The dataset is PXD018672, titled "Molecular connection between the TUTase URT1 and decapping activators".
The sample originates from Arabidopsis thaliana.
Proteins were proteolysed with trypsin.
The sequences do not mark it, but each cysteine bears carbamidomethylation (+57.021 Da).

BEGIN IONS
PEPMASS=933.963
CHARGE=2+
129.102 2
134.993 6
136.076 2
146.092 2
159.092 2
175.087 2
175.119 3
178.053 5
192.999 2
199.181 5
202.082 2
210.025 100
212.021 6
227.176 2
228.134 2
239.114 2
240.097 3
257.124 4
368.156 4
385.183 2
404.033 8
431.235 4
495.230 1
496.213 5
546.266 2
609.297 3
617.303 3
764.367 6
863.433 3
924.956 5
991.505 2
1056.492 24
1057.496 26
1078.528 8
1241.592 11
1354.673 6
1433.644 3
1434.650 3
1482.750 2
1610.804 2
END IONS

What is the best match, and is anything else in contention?
QQQQLYSQVFADQQR
Conf.: fairly confident

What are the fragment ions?
175.12 (y1), 431.24 (y3), 546.27 (y4), 617.30 (y5), 764.37 (y6), 863.43 (y7), 991.51 (y8), 1078.53 (y9), 1241.59 (y10), 1354.67 (y11), 1482.75 (y12), 1610.80 (y13), 257.12 (b2), 385.18 (b3), 239.11 (b2-H2O), 240.10 (b2-NH3), 368.16 (b3-NH3), 495.23 (b4-H2O), 496.21 (b4-NH3), 609.30 (b5-NH3), 924.96 (prec-H2O++), 136.08 (Imm-Y)

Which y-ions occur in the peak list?
y1, y3, y4, y5, y6, y7, y8, y9, y10, y11, y12 and y13.

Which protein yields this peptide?
Protein ESSENTIAL FOR POTEXVIRUS ACCUMULATION 1 (EXA1, Q9FMM3), residues 893 to 907; number of other genes with the same peptide: 4.

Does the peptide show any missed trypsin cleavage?
No, none.